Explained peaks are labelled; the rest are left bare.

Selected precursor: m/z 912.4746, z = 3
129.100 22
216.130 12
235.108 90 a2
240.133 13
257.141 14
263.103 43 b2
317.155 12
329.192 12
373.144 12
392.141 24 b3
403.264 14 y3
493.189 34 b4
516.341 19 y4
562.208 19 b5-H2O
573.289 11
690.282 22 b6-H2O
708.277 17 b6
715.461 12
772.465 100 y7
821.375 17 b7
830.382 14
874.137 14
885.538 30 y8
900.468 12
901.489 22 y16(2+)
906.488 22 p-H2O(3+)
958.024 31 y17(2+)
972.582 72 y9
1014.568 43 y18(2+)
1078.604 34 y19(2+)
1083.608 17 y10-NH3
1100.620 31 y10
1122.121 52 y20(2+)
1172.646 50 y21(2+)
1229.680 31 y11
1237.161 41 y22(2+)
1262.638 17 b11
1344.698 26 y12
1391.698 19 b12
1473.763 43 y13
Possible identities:
#1 DFETSQLLSKIEDEQSLGAQLQKK (confident, 99%)
Modified residues: none
Precursor mass error: -0.2 ppm
Intensity explained: 86%
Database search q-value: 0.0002
Order taken from the database: D1-F2, S9-I11, G18-Q20, Q22-K24

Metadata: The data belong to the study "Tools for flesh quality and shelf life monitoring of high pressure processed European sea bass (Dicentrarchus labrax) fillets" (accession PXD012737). The sample was obtained from Dicentrarchus labrax. Recorded for this sample: run type: pooled QC. Digestion protease: trypsin. Mass spectrometer: TripleTOF 5600.